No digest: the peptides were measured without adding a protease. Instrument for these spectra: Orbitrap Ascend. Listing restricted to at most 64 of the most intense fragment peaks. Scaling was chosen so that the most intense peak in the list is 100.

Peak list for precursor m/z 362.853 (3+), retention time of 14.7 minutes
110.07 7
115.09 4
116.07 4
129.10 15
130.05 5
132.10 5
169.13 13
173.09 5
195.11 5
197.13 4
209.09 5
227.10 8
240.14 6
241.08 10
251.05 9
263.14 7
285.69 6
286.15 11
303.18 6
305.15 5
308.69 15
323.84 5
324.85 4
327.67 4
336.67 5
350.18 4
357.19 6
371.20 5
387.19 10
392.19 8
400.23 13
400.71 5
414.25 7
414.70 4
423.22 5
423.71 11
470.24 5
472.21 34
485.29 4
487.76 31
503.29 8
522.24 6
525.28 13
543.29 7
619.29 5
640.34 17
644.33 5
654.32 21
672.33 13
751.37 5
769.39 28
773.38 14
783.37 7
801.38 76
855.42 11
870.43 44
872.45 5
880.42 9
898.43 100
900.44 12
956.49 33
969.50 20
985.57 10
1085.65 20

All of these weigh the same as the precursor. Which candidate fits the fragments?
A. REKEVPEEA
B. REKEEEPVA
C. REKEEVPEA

Which one? B, REKEEEPVA. Series b and y, matched ions: 3 for A, 7 for B and 5 for C.

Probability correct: 0.95
Peak annotations:
b2 286.15
b3 414.25
b4 543.29
b5 672.33
b5 2+ 336.67
b6 801.38
b7 898.43
b4-H2O 525.28
b4-H2O 2+ 263.14
b5-H2O 654.32
b5-H2O 2+ 327.67
b6-H2O 783.37
b6-H2O 2+ 392.19
b7-H2O 880.42
a5 644.33
a6 773.38
a7 870.43